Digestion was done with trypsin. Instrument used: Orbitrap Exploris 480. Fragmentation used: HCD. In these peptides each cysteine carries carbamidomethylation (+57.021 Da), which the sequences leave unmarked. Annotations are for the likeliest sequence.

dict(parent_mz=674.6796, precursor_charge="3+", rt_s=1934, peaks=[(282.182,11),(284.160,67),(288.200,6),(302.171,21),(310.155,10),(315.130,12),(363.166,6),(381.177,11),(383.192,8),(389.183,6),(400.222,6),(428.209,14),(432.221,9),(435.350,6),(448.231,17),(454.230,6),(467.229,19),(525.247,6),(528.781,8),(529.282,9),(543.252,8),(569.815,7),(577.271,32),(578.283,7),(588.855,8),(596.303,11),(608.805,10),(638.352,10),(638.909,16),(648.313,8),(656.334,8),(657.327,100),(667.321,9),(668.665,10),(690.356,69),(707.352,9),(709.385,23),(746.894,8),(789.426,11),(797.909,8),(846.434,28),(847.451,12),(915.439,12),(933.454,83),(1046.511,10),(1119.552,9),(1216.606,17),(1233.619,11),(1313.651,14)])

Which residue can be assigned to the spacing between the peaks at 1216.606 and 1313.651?
The gap amounts to 97.045; the matching residue is proline (P) at residue mass 97.053.

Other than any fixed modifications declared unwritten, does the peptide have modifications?
No, there is none to report.

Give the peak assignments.
448.231 is y3 +WSR, 577.271 is y4 +E, 690.356 is y5 +L, 789.426 is y6 +V, 846.434 is y7 +G, 1119.552 is y10 +DAS, 1216.606 is y11 +P, 608.805 is y11^2+, 1313.651 is y12 +P, 657.327 is y12^2+, 797.909 is y15^2+ +PIA, 315.130 is b4, 428.209 is b5 +L, 638.352 is b7 +PI, 709.385 is b8 +A, 1233.619 is b14, 648.313 is y12-H2O^2+, 400.222 is a5, 668.665 is p-H2O^3+, 282.182 is int. PIA, 381.177 is int. APPD, 383.192 is int. GDLP

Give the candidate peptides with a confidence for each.
AAGDLPIAPPDASGVLEWSR
Assignment confidence: high, 99%

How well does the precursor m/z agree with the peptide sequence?
Calculated m/z 674.6812 implies an error of -2.4 ppm.

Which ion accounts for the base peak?
m/z 657.327: y12^2+, the last 12 residues (PPDASGVLEWSR), charge 2+.